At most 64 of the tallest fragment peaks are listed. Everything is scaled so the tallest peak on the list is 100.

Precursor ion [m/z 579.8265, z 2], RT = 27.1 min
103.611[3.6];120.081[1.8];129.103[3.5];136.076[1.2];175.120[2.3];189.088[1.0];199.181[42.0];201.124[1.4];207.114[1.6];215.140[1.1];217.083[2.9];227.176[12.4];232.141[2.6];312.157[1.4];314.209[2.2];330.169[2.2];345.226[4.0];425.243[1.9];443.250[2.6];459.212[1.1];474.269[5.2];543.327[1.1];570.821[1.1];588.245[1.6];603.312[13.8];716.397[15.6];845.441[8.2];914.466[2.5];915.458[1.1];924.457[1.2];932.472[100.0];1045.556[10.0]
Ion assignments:
175.120,y1
189.088,internal-SE-CO
199.181,a2
201.124,internal-IS
217.083,internal-SE
227.176,b2
232.141,y2
312.157,internal-ISE-H2O
314.209,b3
330.169,internal-ISE
345.226,y3
425.243,b4-H2O
443.250,b4
459.212,internal-SEIE
474.269,y4
570.821,precursor-H2O^2+
603.312,y5
716.397,y6
845.441,y7
914.466,y8-H2O
932.472,y8
1045.556,y9
Sequences that fit:
* IISEIEEIGR (prob. 99%)
Modified residues: none
Formula: C50H87N13O18
Mass error: +8.0 ppm
Matched intensity: 93%
Bond coverage: 9 of 9
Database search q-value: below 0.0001
Protein match: Phosphoenolpyruvate synthase (ppsA, Q6LY97)
Protein positions: 354-363
Taxon: Methanococcus maripaludis
Neutral mass: 1157.638 Da

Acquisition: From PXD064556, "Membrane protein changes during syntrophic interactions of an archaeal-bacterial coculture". Organisms in this study: Nitratidesulfovibrio vulgaris str. Hildenborough and Methanococcus maripaludis S2. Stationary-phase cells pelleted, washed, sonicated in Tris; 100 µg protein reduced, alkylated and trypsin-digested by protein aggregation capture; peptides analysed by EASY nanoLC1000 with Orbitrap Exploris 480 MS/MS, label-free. Conditions of this sample: material: whole cells; medium: CCMA medium, anaerobic, 37 °C; time: stationary phase. Protease used: trypsin. Instrument used: Orbitrap Exploris 480. Fragmentation used: HCD.